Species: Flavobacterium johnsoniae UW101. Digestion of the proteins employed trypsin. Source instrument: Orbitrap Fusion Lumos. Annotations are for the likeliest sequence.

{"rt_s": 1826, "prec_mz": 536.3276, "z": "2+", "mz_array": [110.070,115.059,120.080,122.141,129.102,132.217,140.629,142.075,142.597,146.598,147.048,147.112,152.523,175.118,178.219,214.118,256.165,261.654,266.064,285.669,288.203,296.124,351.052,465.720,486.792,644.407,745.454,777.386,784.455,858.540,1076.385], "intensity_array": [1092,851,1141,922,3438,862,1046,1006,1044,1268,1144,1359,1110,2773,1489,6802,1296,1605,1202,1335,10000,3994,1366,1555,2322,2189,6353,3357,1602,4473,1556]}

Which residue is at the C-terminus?
The residue is arginine (R).

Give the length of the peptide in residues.
9 residues.

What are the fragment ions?
175.118  y1+
288.203  y2+
644.407  y5+
745.454  y6+
858.540  y7+
486.792  y8++
214.118  b2+
784.455  b7+

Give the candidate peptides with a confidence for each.
VNITIKDLR
Posterior probability: 0.99
Next best: n/a